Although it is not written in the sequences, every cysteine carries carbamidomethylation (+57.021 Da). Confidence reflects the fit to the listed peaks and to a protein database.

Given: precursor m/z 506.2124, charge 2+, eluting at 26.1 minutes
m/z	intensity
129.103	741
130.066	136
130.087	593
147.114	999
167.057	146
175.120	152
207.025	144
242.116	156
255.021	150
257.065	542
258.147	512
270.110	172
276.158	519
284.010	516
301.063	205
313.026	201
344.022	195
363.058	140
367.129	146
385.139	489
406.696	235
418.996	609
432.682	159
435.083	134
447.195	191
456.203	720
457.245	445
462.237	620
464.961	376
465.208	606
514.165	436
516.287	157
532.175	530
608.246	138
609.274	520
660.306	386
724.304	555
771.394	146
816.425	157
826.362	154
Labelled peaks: 147.114 y1, 129.103 y1-H2O, 462.237 y3, 130.087 y1-NH3, 724.304 y5, 532.175 b5-H2O, 609.274 y4, 276.158 y2, 258.147 y2-H2O, 385.139 b4-H2O, 660.306 y5-CH4SO, 270.110 b3-H2O, 432.682 y7-H2O^2
Suggested sequence: EGTDM[Oxidation]WEK, probability 99%
PTMs: oxidation on M5 | Formula: C42H62N10O17S | Calculated monoisotopic mass: 1010.4015 Da | Precursor error: +8.6 ppm | Intensity explained: 48% | Taxon: Homo sapiens | Neutral mass: 1010.410 Da

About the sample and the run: Taxon: Homo sapiens. Fragmentation technique: HCD.